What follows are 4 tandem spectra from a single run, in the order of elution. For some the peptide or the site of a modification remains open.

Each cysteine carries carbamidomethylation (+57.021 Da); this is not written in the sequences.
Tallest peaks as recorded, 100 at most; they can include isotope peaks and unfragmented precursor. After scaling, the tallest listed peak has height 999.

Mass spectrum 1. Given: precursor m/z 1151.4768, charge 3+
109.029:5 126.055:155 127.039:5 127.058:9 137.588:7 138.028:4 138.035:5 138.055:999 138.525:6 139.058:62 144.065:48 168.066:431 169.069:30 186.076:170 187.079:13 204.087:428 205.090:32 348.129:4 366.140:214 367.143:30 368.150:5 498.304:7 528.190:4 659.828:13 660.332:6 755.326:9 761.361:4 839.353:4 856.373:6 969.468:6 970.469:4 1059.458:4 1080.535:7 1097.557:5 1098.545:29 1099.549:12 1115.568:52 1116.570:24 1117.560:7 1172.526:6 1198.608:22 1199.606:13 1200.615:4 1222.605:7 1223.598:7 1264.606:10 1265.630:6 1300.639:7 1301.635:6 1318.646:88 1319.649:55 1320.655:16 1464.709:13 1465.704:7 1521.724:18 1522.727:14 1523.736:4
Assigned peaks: no assignments
Likeliest peptide: no reliable match
Neutral mass: 3451.409 Da

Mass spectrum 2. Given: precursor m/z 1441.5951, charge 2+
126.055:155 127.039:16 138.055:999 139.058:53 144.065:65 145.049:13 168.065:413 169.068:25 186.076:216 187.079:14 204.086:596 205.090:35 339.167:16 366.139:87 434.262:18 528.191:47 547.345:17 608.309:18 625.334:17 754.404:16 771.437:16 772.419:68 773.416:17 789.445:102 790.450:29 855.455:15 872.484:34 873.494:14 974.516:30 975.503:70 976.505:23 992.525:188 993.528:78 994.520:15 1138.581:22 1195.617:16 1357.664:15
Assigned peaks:
* 434.262 = y4
* 547.345 = y5 +L
* 339.167 = b3-17
* 625.334 = b6-18
* 138.055 = HexNAc fragment oxonium
* 144.065 = HexNAc fragment oxonium
* 168.065 = HexNAc-2H2O oxonium
* 186.076 = HexNAc-H2O oxonium
* 204.086 = HexNAc oxonium
* 366.139 = HexHexNAc oxonium
* 528.191 = Hex2HexNAc oxonium
* 789.445 = Y0
* 992.525 = Y1
* 1138.581 = Y1+Fuc
* 1195.617 = Y2
* 1357.664 = Y3
* 139.058 = HexNAc fragment oxonium 13C
* 169.068 = HexNAc-2H2O oxonium 13C
* 187.079 = HexNAc-H2O oxonium 13C
* 205.090 = HexNAc oxonium 13C
* 790.450 = Y0 13C
* 993.528 = Y1 13C
Likeliest peptide: QN[Glycan:HexNAc4Hex7Fuc1]LSSIK [highly likely]
PTMs: an N-glycan of composition HexNAc4Hex7Fuc1 on N2 | Molecular formula: C113H192N14O71 | Mass error: -3.0 ppm | Explained intensity: 86% | Neutral mass: 2881.176 Da

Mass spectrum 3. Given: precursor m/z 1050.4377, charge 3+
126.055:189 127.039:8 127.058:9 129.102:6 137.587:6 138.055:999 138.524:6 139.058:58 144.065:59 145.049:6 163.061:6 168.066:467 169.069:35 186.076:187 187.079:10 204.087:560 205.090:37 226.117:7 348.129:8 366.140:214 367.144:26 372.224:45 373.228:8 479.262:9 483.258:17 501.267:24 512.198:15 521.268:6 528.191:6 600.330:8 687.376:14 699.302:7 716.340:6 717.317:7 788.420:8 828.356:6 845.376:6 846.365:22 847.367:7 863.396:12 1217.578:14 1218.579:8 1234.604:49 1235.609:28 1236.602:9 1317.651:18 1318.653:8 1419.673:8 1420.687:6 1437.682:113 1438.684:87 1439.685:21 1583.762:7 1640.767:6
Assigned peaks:
* 372.224 = y3 +PQK
* 501.267 = y4 +E
* 687.376 = y6 +SV
* 863.396 = b8
* 129.102 = y1-18
* 483.258 = y4-18
* 846.365 = b8-17
* 138.055 = HexNAc fragment oxonium
* 144.065 = HexNAc fragment oxonium
* 168.066 = HexNAc-2H2O oxonium
* 186.076 = HexNAc-H2O oxonium
* 204.087 = HexNAc oxonium
* 366.140 = HexHexNAc oxonium
* 512.198 = HexHexNAcFuc oxonium
* 1234.604 = Y0
* 1437.682 = Y1
* 226.117 = internal PQ
* 139.058 = HexNAc fragment oxonium 13C
* 169.069 = HexNAc-2H2O oxonium 13C
* 187.079 = HexNAc-H2O oxonium 13C
* 205.090 = HexNAc oxonium 13C
* 367.144 = HexHexNAc oxonium 13C
* 373.228 = y3 13C
* 847.367 = b8-17 13C
* 1235.609 = Y0 13C
* 1236.602 = Y0 13C2
* 1438.684 = Y1 13C
* 1439.685 = Y1 13C2
Likeliest peptide: FANNTSVEPQK plus an N-glycan near 1915 Da; its composition is open [highly likely]
Neutral mass: 3148.291 Da

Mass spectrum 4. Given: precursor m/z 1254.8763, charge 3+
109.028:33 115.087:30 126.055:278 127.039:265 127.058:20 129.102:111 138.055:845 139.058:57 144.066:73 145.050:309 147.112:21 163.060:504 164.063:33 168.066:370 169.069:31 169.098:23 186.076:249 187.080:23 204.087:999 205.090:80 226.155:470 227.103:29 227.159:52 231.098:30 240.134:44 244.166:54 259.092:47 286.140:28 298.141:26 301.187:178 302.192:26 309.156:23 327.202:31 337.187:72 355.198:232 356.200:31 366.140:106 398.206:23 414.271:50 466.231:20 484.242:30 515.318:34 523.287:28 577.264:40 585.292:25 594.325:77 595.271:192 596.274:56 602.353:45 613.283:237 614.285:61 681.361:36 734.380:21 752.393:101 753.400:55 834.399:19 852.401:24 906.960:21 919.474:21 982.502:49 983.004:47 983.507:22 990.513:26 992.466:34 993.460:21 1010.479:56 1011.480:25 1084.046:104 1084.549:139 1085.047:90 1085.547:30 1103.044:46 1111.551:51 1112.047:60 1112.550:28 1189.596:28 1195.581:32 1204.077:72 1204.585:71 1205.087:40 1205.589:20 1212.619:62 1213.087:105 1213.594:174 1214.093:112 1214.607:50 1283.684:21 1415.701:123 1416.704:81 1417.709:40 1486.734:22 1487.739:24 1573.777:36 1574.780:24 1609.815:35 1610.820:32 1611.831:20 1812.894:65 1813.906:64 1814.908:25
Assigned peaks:
* 147.112 = y1 +K
* 244.166 = y2 +P
* 301.187 = y3 +G
* 414.271 = y4 +L
* 515.318 = y5 +T
* 602.353 = y6 +S
* 1212.619 = y12
* 1609.815 = y17
* 982.502 = y20^2 +PKE
* 259.092 = b2 +EE
* 484.242 = b4 +PK
* 613.283 = b5 +E
* 852.401 = b8 +PAA
* 1010.479 = b10 +SA
* 129.102 = y1-18
* 226.155 = y2-18
* 1195.581 = y12-17
* 466.231 = b4-18
* 595.271 = b5-18
* 298.141 = b5-18^2
* 834.399 = b8-18
* 992.466 = b10-18
* 231.098 = a2
* 585.292 = a5
* 138.055 = HexNAc fragment oxonium
* 144.066 = HexNAc fragment oxonium
* 168.066 = HexNAc-2H2O oxonium
* 186.076 = HexNAc-H2O oxonium
* 204.087 = HexNAc oxonium
* 366.140 = HexHexNAc oxonium
* 1111.551 = Y0^2
* 1213.087 = Y1^2
* 169.098 = internal PA
* 227.103 = internal EP
* 240.134 = internal PAA
* 337.187 = internal EPK-18
* 355.198 = internal EPK
* 398.206 = internal PAASA
* 523.287 = internal PKEPA
* 594.325 = internal PKEPAA
* 139.058 = HexNAc fragment oxonium 13C
* 169.069 = HexNAc-2H2O oxonium 13C
* 187.080 = HexNAc-H2O oxonium 13C
* 205.090 = HexNAc oxonium 13C
* 227.159 = y2-18 13C
* 302.192 = y3 13C
* 356.200 = internal EPK 13C
* 596.274 = b5-18 13C
* 614.285 = b5 13C
* 983.004 = y20^2 13C
* 983.507 = y20^2 13C2
* 1011.480 = b10 13C
* 1112.047 = Y0^2 13C
* 1112.550 = Y0^2 13C2
* 1213.594 = Y1^2 13C
* 1214.093 = Y1^2 13C2
* 1610.820 = y17 13C
* 1611.831 = y17 13C2
Likeliest peptide: EEPKEPAASAPEAQAN[Glycan:HexNAc2Hex7]STLGPK [highly likely]
PTMs: an N-glycan of composition HexNAc2Hex7 on N16 | Molecular formula: C152H248N28O81 | Mass error: -2.0 ppm | Explained intensity: 66% | Neutral mass: 3761.607 Da

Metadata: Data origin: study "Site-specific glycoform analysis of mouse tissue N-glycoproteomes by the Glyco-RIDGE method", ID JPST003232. Sample from Mus musculus. Sample conditions: material: pancreas. Digestion of the proteins employed trypsin. Mass spectrometer used: LTQ Orbitrap Velos.